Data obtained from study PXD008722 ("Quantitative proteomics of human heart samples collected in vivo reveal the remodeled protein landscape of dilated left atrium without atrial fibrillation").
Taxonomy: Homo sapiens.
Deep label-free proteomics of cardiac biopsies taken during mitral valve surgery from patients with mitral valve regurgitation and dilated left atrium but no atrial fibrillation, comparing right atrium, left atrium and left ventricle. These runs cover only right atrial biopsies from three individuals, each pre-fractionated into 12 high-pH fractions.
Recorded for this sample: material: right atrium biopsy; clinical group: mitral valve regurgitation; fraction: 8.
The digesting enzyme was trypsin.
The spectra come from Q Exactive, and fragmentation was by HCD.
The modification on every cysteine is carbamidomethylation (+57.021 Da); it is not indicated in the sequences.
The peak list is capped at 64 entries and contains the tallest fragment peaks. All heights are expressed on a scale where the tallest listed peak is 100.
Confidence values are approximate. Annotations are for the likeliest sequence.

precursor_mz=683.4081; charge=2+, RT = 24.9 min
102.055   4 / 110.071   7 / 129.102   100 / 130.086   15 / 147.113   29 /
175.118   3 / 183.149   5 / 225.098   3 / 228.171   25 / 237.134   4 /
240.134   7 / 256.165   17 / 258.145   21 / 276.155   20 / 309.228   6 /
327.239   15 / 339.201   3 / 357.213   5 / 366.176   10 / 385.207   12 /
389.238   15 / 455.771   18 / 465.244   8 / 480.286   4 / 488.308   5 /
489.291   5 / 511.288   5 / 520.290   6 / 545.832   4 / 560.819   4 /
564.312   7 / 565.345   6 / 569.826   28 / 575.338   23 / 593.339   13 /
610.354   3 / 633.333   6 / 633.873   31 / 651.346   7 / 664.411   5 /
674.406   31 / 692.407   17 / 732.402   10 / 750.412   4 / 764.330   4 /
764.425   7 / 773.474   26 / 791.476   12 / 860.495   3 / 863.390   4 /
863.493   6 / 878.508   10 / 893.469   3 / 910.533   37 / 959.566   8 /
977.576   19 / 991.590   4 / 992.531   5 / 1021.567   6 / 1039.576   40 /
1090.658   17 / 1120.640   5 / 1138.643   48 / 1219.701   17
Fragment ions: 147.113 (y1+), 276.155 (y2+), 389.238 (y3+), 488.308 (y4+), 575.338 (y5+), 674.406 (y6+), 773.474 (y7+), 910.533 (y8+), 455.771 (y8++), 1039.576 (y9+), 520.290 (y9++), 1138.643 (y10+), 569.826 (y10++), 633.873 (y11++), 228.171 (b2+), 327.239 (b3+), 593.339 (b5+), 692.407 (b6+), 791.476 (b7+), 878.508 (b8+), 977.576 (b9+), 489.291 (b9++), 1090.658 (b10+), 545.832 (b10++), 1219.701 (b11+), 610.354 (b11++), 129.102 (y1-H2O+), 130.086 (y1-NH3+), 258.145 (y2-H2O+), 1021.567 (y9-H2O+), 511.288 (y9-H2O++), 1120.640 (y10-H2O+), 560.819 (y10-H2O++), 309.228 (b3-H2O+), 860.495 (b8-H2O+), 959.566 (b9-H2O+), 480.286 (b9-H2O++), 565.345 (a5+), 664.411 (a6+), 237.134 (internal-HV), 339.201 (internal-KVE-H2O), 357.213 (internal-KVE), 366.176 (internal-VEH), 465.244 (internal-VEHV), 102.055 (imm. E), 110.071 (imm. H)
Interpretation: VKVEHVVSVLEK (99%)
Share of listed intensity explained: 87%; Cleavages seen: 11 of 11; Protein: UDP-glucose:glycoprotein glucosyltransferase 1 (UGGT1, Q9NYU2); Protein positions: 584-595; Species: Homo sapiens; Order not shown by the fragments: none